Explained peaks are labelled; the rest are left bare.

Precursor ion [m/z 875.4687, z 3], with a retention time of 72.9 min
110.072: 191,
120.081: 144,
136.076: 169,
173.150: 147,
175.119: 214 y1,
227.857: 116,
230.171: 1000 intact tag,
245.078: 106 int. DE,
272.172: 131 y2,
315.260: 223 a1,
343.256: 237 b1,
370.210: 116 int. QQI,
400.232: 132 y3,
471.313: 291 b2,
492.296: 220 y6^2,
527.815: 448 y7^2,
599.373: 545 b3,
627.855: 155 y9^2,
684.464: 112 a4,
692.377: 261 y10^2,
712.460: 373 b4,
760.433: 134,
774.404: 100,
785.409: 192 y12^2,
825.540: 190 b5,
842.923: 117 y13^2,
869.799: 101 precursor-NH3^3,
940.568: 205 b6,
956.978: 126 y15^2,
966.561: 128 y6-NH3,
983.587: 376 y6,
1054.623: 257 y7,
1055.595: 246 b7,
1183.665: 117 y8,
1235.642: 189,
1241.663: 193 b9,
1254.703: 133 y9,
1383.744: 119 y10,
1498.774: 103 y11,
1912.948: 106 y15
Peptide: [+229.1629]-IQQILDDADEAEAPK[+229.1629]EQPR
Certainty: 99%
Backbone bonds with an ion: 16 of 18; Protein: Insulator binding factor 1, isoform A (Ibf1, Q9VHG5); Protein positions: 101-119; Measured neutral mass: 2623.384 Da; Stretches of unproven order: P14-E16

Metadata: Sample organism: Drosophila melanogaster. The sample: extract: iPOND streptavidin pull-down of EdU-labelled nascent chromatin; multiplexed conditions: EdU pulse and thymidine chase replicates. Protease used: trypsin. Fragmentation method: HCD.